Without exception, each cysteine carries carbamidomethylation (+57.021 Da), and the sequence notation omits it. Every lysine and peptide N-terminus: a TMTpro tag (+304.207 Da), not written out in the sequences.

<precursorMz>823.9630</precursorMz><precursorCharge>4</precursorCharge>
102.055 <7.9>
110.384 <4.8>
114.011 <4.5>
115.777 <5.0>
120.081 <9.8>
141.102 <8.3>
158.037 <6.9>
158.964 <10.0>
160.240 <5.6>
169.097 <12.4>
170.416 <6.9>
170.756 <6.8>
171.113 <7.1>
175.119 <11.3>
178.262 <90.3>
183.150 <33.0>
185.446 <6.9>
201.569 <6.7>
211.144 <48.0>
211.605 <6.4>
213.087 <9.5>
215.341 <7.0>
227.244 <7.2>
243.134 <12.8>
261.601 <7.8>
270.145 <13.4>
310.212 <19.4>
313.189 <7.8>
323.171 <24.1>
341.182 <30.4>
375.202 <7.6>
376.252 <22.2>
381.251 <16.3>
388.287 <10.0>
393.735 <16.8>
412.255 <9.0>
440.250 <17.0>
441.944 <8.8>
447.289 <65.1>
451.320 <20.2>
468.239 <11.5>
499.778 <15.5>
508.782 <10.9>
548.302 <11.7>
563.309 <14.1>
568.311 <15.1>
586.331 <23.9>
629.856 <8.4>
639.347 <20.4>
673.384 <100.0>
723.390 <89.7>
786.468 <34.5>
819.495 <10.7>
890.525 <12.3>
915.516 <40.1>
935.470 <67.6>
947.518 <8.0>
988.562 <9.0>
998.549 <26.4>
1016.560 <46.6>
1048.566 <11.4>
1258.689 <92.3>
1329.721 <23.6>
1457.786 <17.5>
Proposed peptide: AAPELETPLVAPATAVQAPLLPDHPATAAR
Confidence in the match: 90%
PTMs: only the fixed ones
Molecular formula: C142[13C]7H243N37[15N]2O44
Error: +2.3 ppm
Explained intensity: 69%
Bond coverage: 13 of 29
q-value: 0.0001
Source protein: Proline rich basic protein 1 (Prob1, A0A087WR45)
Residues: 809-838
Species: Mus musculus
Measured neutral mass: 3291.823 Da
Stretches of unproven order: P3-E4, P8-V16, P19-L21, P22-D23, P25-A29
Peak identities: 102.055 imm(E), 141.102 int AP-CO, 169.097 int AP, 171.113 int VA, 175.119 y1+, 183.150 int PL-CO, 211.144 int PL, 213.087 int PD, 243.134 int EL, 270.145 int PAT, 310.212 int PLV, 341.182 int APAT, 376.252 b1+, 381.251 int PLVA, 440.250 int PATAV, 447.289 b2+, 468.239 y9++, 568.311 int PATAVQ, 586.331 y6+, 673.384 b4+, 723.390 y7+, 786.468 b5+, 915.516 b6+, 935.470 y9+, 988.562 a7+, 998.549 b7-H2O+, 1016.560 b7+, 1258.689 y12+, 1329.721 y13+, 1457.786 y14+

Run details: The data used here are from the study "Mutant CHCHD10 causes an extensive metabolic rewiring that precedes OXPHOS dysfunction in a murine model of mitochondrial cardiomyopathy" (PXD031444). Source species: Mus musculus. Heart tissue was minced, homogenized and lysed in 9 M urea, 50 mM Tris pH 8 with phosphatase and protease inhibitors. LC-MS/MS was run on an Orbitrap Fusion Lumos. Sample details: material: heart. The protease here was trypsin. Instrument: Orbitrap Fusion Lumos, HCD.